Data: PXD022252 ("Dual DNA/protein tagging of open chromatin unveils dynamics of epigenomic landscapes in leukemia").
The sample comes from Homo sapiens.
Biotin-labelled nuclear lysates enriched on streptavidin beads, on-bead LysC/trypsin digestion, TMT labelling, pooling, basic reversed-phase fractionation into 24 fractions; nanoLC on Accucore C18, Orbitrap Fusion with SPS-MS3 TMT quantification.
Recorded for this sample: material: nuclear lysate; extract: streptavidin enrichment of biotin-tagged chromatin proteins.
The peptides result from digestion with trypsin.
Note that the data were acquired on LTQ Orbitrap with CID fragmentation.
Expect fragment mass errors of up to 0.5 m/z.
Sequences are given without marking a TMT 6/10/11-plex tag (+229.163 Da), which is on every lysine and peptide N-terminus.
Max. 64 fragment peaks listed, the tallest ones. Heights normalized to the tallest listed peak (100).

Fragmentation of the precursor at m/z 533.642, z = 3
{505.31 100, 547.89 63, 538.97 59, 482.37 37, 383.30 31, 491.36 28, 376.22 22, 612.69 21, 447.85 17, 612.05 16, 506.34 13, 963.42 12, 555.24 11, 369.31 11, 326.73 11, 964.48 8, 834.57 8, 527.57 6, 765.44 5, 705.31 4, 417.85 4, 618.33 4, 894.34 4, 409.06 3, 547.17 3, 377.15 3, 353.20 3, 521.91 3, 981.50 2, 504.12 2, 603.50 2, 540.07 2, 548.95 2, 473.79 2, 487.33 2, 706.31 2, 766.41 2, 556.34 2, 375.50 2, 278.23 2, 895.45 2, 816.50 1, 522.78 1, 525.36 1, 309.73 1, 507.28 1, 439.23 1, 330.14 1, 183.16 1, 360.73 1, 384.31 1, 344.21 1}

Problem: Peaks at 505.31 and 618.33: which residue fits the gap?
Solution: Taking the difference yields 113.02, in agreement with leucine or isoleucine (L/I), residue mass 113.08.

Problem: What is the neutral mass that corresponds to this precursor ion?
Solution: The calculation (m/z − 1.00728) × 3 returns 1597.904 Da.

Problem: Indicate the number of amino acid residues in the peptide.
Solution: It has 10 residues.

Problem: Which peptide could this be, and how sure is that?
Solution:
1. NPNPIESLEK: firm

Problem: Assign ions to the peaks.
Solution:
y1 376.22
y2 505.31
y3 618.33
y4 705.31
y4++ 353.20
y5++ 417.85
b3 555.24
b4++ 326.73
b5 765.44
b5++ 383.30
b6 894.34
b6++ 447.85
b7 981.50
b7++ 491.36
b8++ 547.89
b9++ 612.69
y2-H2O 487.33
b7-H2O 963.42
b7-H2O++ 482.37
b8-H2O++ 538.97
b9-H2O++ 603.50
precursor-H2O+++ 527.57
y1 iso1 377.15
y2 iso1 506.34
b3 iso1 556.34
y4 iso1 706.31
b5 iso1 766.41
b6 iso1 895.45
b7-H2O iso1 964.48

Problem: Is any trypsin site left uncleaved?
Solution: No.

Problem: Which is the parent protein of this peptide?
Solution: Breast cancer type 1 susceptibility protein (BRCA1, P38398), residues 567 to 576.

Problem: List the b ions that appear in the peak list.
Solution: b3, b4, b5, b6, b7, b8 and b9.

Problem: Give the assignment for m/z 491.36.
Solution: That's b7++ at m/z 491.36, in other words the first 7 residues (NPNPIES), charge 2+.